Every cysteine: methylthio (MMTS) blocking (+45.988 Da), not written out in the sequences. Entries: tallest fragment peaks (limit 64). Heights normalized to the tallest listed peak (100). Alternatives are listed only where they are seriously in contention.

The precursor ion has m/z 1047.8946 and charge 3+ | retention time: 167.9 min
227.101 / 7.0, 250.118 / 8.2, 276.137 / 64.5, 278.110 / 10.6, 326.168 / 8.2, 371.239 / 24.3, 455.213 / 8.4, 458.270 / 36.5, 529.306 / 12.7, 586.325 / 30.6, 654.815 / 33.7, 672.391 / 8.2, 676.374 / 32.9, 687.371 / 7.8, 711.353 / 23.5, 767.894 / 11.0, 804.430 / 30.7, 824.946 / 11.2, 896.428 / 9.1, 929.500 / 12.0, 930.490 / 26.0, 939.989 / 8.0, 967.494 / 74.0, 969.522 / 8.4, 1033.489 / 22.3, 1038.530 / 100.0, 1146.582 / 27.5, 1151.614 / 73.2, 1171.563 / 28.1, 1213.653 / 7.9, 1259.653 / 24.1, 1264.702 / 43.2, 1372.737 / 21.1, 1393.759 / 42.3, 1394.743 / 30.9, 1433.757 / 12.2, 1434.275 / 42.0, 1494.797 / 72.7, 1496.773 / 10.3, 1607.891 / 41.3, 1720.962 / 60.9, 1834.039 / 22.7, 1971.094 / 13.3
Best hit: M[+15.9949]KPEVEQELAHILLTELLAYQFASPVR - high, 99%
Precursor error: +1.3 ppm; Share of listed intensity explained: 75%; Bonds covered: 16 of 26; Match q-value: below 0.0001; Species: Saccharomyces cerevisiae; Stretches of unproven order: M1-K2, P3-A10, P25-R27
Explained peaks: {"y3": 371.239, "y4": 458.270, "y5": 529.306, "y6": 676.374, "y7": 804.430, "y8": 967.494, "y9": 1038.530, "y10": 1151.614, "y11": 1264.702, "y12": 1393.759, "y13": 1494.797, "y14": 1607.891, "y15": 1720.962, "y16": 1834.039, "y17": 1971.094, "y25(2+)": 1433.757, "b2": 276.137, "b10": 1171.563, "b11(2+)": 654.815, "b12(2+)": 711.353, "b13(2+)": 767.894, "b16-H2O(2+)": 930.490, "int(PE)": 227.101, "int(PEV)": 326.168, "int(PEVE)": 455.213}

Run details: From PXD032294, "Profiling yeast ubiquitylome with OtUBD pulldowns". The sample was obtained from Saccharomyces cerevisiae. Sample conditions: material: whole cell lysate, affinity pulldown eluate; medium: YPD; time: mid-exponential phase. Protease for the digest: trypsin. Spectra from Q Exactive.